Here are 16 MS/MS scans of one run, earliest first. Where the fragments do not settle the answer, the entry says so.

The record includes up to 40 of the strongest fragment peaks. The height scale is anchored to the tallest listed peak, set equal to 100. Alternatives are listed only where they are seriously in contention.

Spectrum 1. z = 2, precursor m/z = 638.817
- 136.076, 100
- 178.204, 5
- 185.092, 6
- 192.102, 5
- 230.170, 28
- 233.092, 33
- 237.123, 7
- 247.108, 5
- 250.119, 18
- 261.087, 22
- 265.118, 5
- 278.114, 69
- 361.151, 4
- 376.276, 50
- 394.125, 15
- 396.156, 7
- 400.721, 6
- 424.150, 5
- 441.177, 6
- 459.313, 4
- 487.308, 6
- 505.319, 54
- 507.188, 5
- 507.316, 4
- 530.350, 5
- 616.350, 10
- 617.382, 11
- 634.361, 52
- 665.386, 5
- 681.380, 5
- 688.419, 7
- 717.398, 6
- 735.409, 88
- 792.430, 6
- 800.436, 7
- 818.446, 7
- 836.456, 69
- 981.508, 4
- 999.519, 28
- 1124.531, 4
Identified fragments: y1 376.276, y2 505.319, y3 634.361, y4 735.409, y5 836.456, y6 999.519, b2 278.114, b3 441.177, y2-H2O 487.308, y3-H2O 616.350, y4-H2O 717.398, y5-H2O 818.446, y6-H2O 981.508, b2-NH3 261.087, b3-NH3 424.150, a2 250.119, YT-CO internal 237.123, YT-H2O internal 247.108, YT internal 265.118, imm. Y 136.076, cleaved tag 230.170
Candidate peptides: {"YNYTTEEK(+229.16)": 0.99}

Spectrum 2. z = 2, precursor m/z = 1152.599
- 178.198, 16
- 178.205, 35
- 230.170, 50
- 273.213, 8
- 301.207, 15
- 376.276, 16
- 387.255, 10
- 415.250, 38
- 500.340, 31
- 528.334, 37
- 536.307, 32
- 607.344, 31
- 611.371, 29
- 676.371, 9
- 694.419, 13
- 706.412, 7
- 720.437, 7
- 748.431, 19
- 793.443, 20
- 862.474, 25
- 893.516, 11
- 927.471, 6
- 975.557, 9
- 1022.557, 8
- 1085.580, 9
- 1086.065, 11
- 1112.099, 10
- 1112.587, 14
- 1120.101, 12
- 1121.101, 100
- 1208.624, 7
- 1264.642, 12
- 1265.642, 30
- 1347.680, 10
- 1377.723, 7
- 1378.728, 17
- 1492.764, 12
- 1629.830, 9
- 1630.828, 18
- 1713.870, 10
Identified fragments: y1 376.276, y2 536.307, y3 607.344, y4 706.412, y5 793.443, y10 1264.642, y11 1377.723, b1 301.207, b2 415.250, b3 528.334, b4-CH4SO 611.371, b5-CH4SO 748.431, b6-CH4SO 862.474, b7-CH4SO 975.557, b11-CH4SO 1347.680, a1 273.213, a2 387.255, a3 500.340, precursor-CH4SO(2+) 1120.101, cleaved tag 230.170, y10+i 1265.642, y11+i 1378.728
Candidate peptides: {"(+229.16)-ANLM(+15.99)HNLGGEEVSVAC(+57.02)K(+229.16) picked at isotope +1": 0.85, "(+229.16)-ANLM(+15.99)HN(+0.98)LGGEEVSVAC(+57.02)K(+229.16)": 0.10}
The 1 Da shift has two readings: isotope or deamidation.

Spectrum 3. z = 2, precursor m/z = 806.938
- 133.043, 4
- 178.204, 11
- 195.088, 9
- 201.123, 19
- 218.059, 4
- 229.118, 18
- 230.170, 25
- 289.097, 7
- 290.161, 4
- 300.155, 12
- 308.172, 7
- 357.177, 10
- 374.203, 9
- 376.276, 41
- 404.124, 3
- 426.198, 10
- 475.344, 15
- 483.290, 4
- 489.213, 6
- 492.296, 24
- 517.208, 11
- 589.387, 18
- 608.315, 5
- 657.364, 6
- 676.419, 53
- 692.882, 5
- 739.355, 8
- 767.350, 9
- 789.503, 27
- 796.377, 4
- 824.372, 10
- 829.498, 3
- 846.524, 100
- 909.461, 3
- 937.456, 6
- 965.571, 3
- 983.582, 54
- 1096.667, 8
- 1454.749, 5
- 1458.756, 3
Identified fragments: y1 376.276, y2 475.344, y3 589.387, y4 676.419, y5 789.503, y6 846.524, y7 983.582, y7(2+) 492.296, y8 1096.667, y10(2+) 657.364, y11(2+) 692.882, b2 229.118, b3 300.155, b4 357.177, b5 517.208, b7 767.350, b8 824.372, b9 937.456, y6-NH3 829.498, y7-H2O 965.571, y7-H2O(2+) 483.290, a2 201.123, a5 489.213, a7 739.355, a8 796.377, a9 909.461, HG internal 195.088, GC(+57.02) internal 218.059, AGC(+57.02) internal 289.097, IHG internal 308.172, imm. C(cam) 133.043, cleaved tag 230.170
Candidate peptides: {"DLAGC(+57.02)IHGLSNVK(+229.16)": 0.99}

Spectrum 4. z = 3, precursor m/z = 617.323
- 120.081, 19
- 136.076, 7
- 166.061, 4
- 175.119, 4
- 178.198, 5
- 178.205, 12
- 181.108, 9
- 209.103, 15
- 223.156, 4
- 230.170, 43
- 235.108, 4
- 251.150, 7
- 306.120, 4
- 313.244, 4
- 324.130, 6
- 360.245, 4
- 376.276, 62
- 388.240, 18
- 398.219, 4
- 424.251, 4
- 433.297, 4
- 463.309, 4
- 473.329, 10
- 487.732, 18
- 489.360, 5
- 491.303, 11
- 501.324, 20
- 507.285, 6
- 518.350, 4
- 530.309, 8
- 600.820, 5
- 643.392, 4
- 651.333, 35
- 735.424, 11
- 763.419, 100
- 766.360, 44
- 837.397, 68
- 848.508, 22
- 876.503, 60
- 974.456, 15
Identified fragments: y1 376.276, y2 491.303, y3 651.333, y4 766.360, y5 837.397, y6 974.456, y6(2+) 487.732, b2 388.240, b3 501.324, b5 763.419, b6 876.503, b7(2+) 507.285, a2 360.245, a3 473.329, a5 735.424, a6 848.508, HA-CO internal 181.108, HA internal 209.103, LH-CO internal 223.156, LH internal 251.150, HAD internal 324.130, FLH internal 398.219, imm. F 120.081, cleaved tag 230.170
Candidate peptides: {"(+229.16)-GTIN(+0.98)FLHADC(+57.02)DK(+229.16)": 0.95}

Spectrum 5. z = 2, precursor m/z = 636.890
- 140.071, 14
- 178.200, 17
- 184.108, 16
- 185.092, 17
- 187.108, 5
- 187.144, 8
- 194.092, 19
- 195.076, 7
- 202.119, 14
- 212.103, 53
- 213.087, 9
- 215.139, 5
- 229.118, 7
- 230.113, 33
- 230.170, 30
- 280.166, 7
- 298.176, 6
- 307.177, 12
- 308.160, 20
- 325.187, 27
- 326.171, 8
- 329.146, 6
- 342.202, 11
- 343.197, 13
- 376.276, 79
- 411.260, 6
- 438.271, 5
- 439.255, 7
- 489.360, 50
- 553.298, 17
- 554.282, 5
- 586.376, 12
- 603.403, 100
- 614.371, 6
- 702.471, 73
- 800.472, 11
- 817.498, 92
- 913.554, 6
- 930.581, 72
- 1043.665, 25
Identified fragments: y1 376.276, y2 489.360, y3 603.403, y4 702.471, y5 817.498, y6 930.581, y7 1043.665, b2 230.113, b3 343.197, y3-NH3 586.376, y5-NH3 800.472, y6-NH3 913.554, b2-H2O 212.103, b2-NH3 213.087, b3-H2O 325.187, b3-NH3 326.171, b4-H2O 438.271, b4-NH3 439.255, b5-H2O 553.298, b5-NH3 554.282, a2 202.119, TI-CO internal 187.144, TI internal 215.139, LD internal 229.118, DVN internal 329.146, ILD internal 342.202, cleaved tag 230.170
Candidate peptides: {"QTILDVNLK(+229.16)": 0.99}

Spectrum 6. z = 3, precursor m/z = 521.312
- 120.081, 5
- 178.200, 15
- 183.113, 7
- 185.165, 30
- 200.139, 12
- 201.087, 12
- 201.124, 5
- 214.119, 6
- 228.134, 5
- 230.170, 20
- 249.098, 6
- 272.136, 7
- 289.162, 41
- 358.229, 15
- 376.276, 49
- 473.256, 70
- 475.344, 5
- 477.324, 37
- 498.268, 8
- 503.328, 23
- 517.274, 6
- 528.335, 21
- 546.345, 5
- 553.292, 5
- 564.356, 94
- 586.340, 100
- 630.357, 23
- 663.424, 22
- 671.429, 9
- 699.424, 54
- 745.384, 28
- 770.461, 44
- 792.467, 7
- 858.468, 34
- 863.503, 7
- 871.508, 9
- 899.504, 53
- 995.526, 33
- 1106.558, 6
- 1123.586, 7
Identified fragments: y1 376.276, y2 477.324, y3 564.356, y4 663.424, y5 792.467, y6 863.503, b1 358.229, b2 473.256, b3 586.340, b4 699.424, b5 770.461, b6 899.504, y3-H2O 546.345, a4 671.429, a6 871.508, AE internal 201.087, cleaved tag 230.170
Candidate peptides: {"(+229.16)-QN(+0.98)LIAEVSTK(+229.16)": 0.99}

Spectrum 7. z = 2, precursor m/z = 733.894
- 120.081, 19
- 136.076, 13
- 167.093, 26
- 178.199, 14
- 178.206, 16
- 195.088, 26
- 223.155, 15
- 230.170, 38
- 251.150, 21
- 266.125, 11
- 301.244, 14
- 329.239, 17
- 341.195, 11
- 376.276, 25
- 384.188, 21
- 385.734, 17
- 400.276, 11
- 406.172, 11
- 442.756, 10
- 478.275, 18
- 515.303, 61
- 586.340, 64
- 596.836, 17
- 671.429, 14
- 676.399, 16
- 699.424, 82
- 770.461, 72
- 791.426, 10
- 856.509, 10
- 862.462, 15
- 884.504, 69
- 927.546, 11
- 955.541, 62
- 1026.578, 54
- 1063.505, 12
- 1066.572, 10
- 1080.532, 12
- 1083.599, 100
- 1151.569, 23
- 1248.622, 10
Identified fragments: y3 384.188, b1 329.239, b2 400.276, b3 515.303, b4 586.340, b5 699.424, b6 770.461, b7 884.504, b8 955.541, b9 1026.578, b10 1083.599, b10-NH3 1066.572, a1 301.244, a5 671.429, a7 856.509, a8 927.546, GH-CO internal 167.093, GH internal 195.088, HL-CO internal 223.155, HL internal 251.150, AGH internal 266.125, cleaved tag 230.170
Candidate peptides: {"(+229.16)-VADALANAAGHLD": 0.99}

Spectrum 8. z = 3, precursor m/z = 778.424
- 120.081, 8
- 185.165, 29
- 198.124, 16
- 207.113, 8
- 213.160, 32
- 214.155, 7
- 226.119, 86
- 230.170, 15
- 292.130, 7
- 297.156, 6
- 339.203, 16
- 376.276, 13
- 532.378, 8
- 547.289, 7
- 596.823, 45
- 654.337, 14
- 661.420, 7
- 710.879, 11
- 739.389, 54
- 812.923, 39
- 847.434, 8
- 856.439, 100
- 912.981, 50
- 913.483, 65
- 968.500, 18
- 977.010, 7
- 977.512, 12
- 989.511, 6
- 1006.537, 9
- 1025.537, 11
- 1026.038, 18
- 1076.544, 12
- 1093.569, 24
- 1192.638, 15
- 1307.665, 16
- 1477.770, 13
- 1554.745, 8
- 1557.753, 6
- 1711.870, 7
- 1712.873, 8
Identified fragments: y1 376.276, y2 532.378, y3 661.420, y6 1006.537, y7 1093.569, y7(2+) 547.289, y8 1192.638, y8(2+) 596.823, y9 1307.665, y9(2+) 654.337, y10(2+) 710.879, y11 1477.770, y11(2+) 739.389, y12(2+) 812.923, y13 1711.870, y13(2+) 856.439, y14(2+) 912.981, y15(2+) 977.010, y16(2+) 1025.537, b2 213.160, y6-NH3 989.511, y7-NH3 1076.544, y13-H2O(2+) 847.434, y15-NH3(2+) 968.500, a2 185.165, PQ-CO internal 198.124, PQ internal 226.119, SFG internal 292.130, APQ internal 297.156, PQI internal 339.203, imm. F 120.081, cleaved tag 230.170, y14(2+)+i 913.483, y15(2+)+i 977.512, y16(2+)+i 1026.038, y13+i 1712.873
Candidate peptides: {"VLAPQISFGLDVSSEEERK(+229.16)": 0.99}

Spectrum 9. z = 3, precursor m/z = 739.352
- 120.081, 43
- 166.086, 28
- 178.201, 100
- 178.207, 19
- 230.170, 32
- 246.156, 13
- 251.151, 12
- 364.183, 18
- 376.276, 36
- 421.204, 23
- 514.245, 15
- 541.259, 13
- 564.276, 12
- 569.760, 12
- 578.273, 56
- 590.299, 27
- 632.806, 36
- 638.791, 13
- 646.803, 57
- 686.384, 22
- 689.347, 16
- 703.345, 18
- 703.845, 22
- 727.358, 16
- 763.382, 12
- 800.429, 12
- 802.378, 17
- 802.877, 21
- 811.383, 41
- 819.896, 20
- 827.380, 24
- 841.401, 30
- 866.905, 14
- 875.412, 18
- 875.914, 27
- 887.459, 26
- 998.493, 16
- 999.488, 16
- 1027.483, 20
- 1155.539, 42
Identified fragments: y1 166.086, b4 590.299, b5 727.358, b5(2+) 364.183, b6 841.401, b6(2+) 421.204, b7 1027.483, b7(2+) 514.245, b8 1155.539, b8(2+) 578.273, b9(2+) 646.803, b10(2+) 703.345, b12(2+) 811.383, b13(2+) 875.412, b8-NH3(2+) 569.760, b12-H2O(2+) 802.378, b13-NH3(2+) 866.905, a7 999.488, HI internal 251.151, imm. F 120.081, cleaved tag 230.170, b10(2+)+i 703.845, b12-H2O(2+)+i 802.877, b13(2+)+i 875.914
Candidate peptides: {"(+229.16)-EGSSHNWQHITDQIGMF": 0.99}

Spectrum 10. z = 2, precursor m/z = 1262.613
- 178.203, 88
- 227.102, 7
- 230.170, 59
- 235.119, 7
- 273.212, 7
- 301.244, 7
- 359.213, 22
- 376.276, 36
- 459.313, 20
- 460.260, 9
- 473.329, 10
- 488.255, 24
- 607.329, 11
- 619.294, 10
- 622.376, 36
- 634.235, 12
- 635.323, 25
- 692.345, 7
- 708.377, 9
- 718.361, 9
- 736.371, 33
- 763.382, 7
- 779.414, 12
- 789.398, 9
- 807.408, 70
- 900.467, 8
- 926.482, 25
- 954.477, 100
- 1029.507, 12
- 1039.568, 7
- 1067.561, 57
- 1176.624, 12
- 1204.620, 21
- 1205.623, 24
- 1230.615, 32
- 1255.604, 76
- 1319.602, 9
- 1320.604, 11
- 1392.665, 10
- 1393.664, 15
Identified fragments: y1 376.276, y8 1319.602, b1 359.213, b2 488.255, b3 635.323, b4 736.371, b5 807.408, b6 954.477, b7 1067.561, b8 1204.620, y2-CH4SO 459.313, y3-CH4SO 622.376, y5-CH4SO 900.467, y6-CH4SO 1029.507, y8-CH4SO 1255.604, y9-CH4SO 1392.665, b4-H2O 718.361, b5-H2O 789.398, a2 460.260, a3 607.329, a4 708.377, a5 779.414, a6 926.482, a7 1039.568, a8 1176.624, PE internal 227.102, HP internal 235.119, PEEYD internal 634.235, cleaved tag 230.170, b8+i 1205.623, y8+i 1320.604, y9-CH4SO+i 1393.664
Candidate peptides: {"(+229.16)-EEFTAFLHPEEYDYM(+15.99)K(+229.16) picked at isotope +1": 0.98}

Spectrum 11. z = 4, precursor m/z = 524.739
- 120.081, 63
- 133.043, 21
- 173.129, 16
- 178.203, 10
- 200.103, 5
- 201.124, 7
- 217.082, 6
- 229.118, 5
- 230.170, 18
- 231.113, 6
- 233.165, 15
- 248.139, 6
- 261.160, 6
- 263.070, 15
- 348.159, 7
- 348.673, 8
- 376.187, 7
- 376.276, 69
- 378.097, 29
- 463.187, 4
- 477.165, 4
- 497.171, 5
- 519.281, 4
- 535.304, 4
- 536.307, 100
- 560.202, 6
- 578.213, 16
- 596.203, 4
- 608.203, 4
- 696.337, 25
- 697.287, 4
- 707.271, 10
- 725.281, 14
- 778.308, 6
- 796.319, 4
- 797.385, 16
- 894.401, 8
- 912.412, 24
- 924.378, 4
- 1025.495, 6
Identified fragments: y1 376.276, y2 536.307, y3 696.337, y3(2+) 348.673, y4 797.385, y5 912.412, y6 1025.495, b2 201.124, b3 348.159, b4 463.187, b5 578.213, b6 725.281, b7 796.319, b8 924.378, y2-NH3 519.281, y5-H2O 894.401, b5-H2O 560.202, b6-H2O 707.271, b7-H2O 778.308, a2 173.129, a6 697.287, AQ internal 200.103, DT internal 217.082, LD internal 229.118, FL-CO internal 233.165, FL internal 261.160, M(+15.99)D internal 263.070, FLD internal 376.187, M(+15.99)DD internal 378.097, VM(+15.99)DD internal 477.165, imm. F 120.081, imm. C(cam) 133.043, cleaved tag 230.170
Candidate peptides: {"TVM(+15.99)DDFAQFLDTC(+57.02)C(+57.02)K(+229.16)": 0.99}

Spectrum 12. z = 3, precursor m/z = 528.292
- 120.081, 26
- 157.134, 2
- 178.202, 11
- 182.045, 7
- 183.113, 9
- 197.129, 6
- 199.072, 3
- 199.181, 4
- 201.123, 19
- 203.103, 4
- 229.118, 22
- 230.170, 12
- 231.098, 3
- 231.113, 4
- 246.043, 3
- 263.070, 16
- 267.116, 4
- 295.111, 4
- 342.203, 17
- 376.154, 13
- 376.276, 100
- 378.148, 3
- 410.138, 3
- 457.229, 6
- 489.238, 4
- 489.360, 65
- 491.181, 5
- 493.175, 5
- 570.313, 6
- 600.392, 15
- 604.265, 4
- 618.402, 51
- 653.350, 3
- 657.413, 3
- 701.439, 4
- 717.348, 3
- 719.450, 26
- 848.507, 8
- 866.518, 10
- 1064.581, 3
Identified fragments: y1 376.276, y2 489.360, y3 618.402, y4 719.450, y5 866.518, b2 229.118, b3 342.203, b5 570.313, b6 717.348, y3-H2O 600.392, y4-H2O 701.439, y5-H2O 848.507, y7-CH4SO 1064.581, b6-CH4SO 653.350, a2 201.123, TE-CO internal 203.103, TE internal 231.098, DM(+15.99) internal 263.070, M(+15.99)F-CO internal 267.116, M(+15.99)F internal 295.111, LDM(+15.99) internal 376.154, DM(+15.99)F internal 410.138, DILD internal 457.229, ILDM(+15.99) internal 489.238, imm. F 120.081, cleaved tag 230.170
Candidate peptides: {"LDILDM(+15.99)FTEIK(+229.16)": 0.99}

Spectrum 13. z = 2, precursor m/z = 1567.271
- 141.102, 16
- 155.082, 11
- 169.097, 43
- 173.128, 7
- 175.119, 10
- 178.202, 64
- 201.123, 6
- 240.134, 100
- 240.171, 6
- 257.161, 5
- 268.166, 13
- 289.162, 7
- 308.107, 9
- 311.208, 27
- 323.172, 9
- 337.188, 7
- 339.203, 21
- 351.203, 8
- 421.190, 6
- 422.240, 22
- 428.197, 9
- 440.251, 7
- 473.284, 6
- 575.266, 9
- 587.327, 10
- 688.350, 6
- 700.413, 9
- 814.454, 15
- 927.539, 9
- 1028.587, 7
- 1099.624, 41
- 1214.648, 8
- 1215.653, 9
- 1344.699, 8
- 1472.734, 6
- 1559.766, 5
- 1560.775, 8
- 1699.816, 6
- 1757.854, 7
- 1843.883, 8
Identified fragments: y1 175.119, y2 289.162, y4 473.284, y5 587.327, y6 700.413, y7 814.454, y8 927.539, y9 1028.587, y10 1099.624, y11 1214.648, y13 1472.734, y14 1559.766, b2 201.123, b5 440.251, y16-CH4SO 1699.816, y18-CH4SO 1843.883, b4-H2O 351.203, b5-H2O 422.240, a2 173.128, PAA internal 240.134, VPA internal 268.166, VPAA internal 339.203, IC(+57.02)F internal 421.190, PGIC(+57.02) internal 428.197, PGIC(+57.02)F internal 575.266, PGIC(+57.02)FL internal 688.350, y11+i 1215.653, y14+i 1560.775
Candidate peptides: {"TVPAAVPGIC(+57.02)FLSGGM(+15.99)SEEDATLNLNAINR": 0.70, "TVPAAVP(+15.99)GIC(+57.02)FLSGGMSEEDATLNLNAINR": 0.20}
The doubt is over which residue is modified.

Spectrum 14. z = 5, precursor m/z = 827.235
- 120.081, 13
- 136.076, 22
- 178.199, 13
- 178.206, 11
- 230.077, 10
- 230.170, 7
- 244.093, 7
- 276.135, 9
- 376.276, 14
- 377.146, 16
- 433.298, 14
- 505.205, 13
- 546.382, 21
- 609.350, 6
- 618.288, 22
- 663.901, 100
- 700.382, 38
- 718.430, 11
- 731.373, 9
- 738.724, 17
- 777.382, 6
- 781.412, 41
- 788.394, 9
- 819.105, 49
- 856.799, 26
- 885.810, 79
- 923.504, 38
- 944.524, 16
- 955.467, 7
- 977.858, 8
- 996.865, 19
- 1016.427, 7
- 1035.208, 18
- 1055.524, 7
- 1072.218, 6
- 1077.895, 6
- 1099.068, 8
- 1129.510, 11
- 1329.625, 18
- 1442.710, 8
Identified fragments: y1 376.276, y2 433.298, y3 546.382, y5 718.430, y7 944.524, y10(2+) 663.901, y14(3+) 609.350, y17(3+) 700.382, y18(3+) 738.724, y19(3+) 781.412, y20(3+) 819.105, y21(3+) 856.799, y22(3+) 885.810, y23(3+) 923.504, y24(3+) 977.858, y25(3+) 996.865, y26(3+) 1035.208, y27(3+) 1077.895, b2 230.077, b3 377.146, b4 505.205, b5 618.288, b6 731.373, b7 788.394, y18-NH3(2+) 1099.068, QD internal 244.093, FQ internal 276.135, imm. F 120.081, imm. Y 136.076, cleaved tag 230.170
Candidate peptides: {"NDFQLIGIQDGYLSLLQDSGEVREDLRLPEGDLGK(+229.16)": 0.99}

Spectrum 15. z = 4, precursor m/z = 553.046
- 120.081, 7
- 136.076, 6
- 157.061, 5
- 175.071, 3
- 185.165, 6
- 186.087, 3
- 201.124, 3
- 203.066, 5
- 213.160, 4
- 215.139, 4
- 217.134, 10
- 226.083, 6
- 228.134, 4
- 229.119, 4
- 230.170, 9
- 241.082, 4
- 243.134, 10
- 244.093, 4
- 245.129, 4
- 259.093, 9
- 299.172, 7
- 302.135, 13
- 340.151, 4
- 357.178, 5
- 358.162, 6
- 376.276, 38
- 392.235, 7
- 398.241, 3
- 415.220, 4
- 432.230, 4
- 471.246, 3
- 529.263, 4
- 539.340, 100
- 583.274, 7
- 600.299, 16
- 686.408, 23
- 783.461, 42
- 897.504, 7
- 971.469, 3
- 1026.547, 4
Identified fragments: y1 376.276, y2 539.340, y3 686.408, y4 783.461, y4(2+) 392.235, y5 897.504, y6 1026.547, b2 203.066, b3 302.135, b4 415.220, b5 529.263, b6 600.299, b9 971.469, b6-NH3 583.274, a2 175.071, VL-CO internal 185.165, NA internal 186.087, EV-CO internal 201.124, VL internal 213.160, LE-CO internal 215.139, PF-CO internal 217.134, EN-H2O internal 226.083, LN internal 228.134, EV internal 229.119, EE-H2O internal 241.082, LE internal 243.134, EN internal 244.093, PF internal 245.129, EE internal 259.093, LNA internal 299.172, EEV-H2O internal 340.151, IEN internal 357.178, EEV internal 358.162, VLNA internal 398.241, LEEV internal 471.246, imm. F 120.081, imm. Y 136.076, cleaved tag 230.170
Candidate peptides: {"SDVLNALEEVIENPFYK(+229.16)": 0.99}

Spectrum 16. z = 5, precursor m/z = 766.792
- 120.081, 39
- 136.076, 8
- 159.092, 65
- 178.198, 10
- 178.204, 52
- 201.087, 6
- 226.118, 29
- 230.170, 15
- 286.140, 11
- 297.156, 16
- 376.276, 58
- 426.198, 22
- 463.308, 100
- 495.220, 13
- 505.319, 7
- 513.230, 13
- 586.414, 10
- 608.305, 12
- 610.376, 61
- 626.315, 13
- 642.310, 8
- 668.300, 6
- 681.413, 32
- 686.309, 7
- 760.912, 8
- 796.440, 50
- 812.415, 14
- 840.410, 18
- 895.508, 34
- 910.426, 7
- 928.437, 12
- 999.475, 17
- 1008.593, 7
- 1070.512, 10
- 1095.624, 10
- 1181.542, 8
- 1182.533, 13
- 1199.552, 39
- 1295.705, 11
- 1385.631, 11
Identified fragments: y1 376.276, y2 463.308, y3 610.376, y4 681.413, y5 796.440, y6 895.508, y7 1008.593, y8 1095.624, y10 1295.705, y12(2+) 760.912, b7 686.309, b9 928.437, b10 999.475, b11 1070.512, b12 1199.552, b13 1385.631, b7-H2O 668.300, b9-H2O 910.426, b12-H2O 1181.542, b12-NH3 1182.533, EA internal 201.087, PQ internal 226.118, LGD internal 286.140, PQA internal 297.156, PQAE internal 426.198, PQAES internal 513.230, PQAESI internal 626.315, imm. F 120.081, imm. W 159.092, cleaved tag 230.170
Candidate peptides: {"LGGDNTQLEAAEWLGLLGDEQVPQAESIVDAFSK(+229.16)": 0.90}

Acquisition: Organism(s): Mus musculus. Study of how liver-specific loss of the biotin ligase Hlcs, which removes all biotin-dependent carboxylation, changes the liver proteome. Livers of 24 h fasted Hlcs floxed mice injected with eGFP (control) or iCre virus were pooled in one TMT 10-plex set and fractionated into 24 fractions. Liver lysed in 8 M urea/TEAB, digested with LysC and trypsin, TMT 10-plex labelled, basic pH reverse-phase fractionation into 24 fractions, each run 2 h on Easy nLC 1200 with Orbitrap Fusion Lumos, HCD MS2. Proteins were cut into peptides with trypsin. Instrument = Orbitrap Fusion Lumos; fragmentation = HCD.